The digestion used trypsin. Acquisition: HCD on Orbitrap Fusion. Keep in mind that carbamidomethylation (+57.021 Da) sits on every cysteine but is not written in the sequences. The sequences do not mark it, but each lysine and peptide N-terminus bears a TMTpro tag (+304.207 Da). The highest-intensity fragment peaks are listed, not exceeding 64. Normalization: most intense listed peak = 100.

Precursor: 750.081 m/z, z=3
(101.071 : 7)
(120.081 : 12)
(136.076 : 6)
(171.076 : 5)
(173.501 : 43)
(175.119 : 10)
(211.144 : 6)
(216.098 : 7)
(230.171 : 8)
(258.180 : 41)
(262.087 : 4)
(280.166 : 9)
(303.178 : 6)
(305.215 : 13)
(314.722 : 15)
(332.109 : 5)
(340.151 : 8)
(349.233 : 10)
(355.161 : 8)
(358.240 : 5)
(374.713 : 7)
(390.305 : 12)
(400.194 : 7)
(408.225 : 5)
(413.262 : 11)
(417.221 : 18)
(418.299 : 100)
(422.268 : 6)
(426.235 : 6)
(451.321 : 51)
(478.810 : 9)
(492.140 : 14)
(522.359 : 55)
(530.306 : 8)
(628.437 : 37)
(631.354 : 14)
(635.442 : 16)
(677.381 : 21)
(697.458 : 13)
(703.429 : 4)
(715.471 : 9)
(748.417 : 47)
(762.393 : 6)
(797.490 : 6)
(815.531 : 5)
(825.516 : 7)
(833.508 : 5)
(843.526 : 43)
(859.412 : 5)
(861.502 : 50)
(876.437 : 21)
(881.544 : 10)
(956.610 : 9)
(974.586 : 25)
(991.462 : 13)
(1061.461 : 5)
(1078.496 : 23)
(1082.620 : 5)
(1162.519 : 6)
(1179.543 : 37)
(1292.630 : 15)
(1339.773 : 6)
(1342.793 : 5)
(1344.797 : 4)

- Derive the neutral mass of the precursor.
  Evaluating 3 × (m/z − 1.00728) gives 2247.221 Da.

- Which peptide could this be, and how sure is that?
  IPLSQLLTSDNMTINQR (high)

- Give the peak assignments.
  immonium Q 101.071
y1 175.119
internal PL 211.144
internal SQ 216.098
y2 303.178
intact tag 305.215
a1 390.305
y3-17 400.194
y3 417.221
b1 418.299
internal PLSQ 426.235
y4 530.306
b3 628.437
y5 631.354
b4-18 697.458
b4 715.471
y6 762.393
a5 815.531
b5-18 825.516
b5 843.526
y7-17 859.412
y7 876.437
b6 956.610
y8 991.462
y9-17 1061.461
y9 1078.496
y10-17 1162.519
y10 1179.543
y11 1292.630
Likely also present: GLSDALICTDDFIAK (3+, m/z 749.74): y1 451.321, y2 522.359, y3 635.442, b4 677.381, b5 748.417, b6 861.502, b7 974.586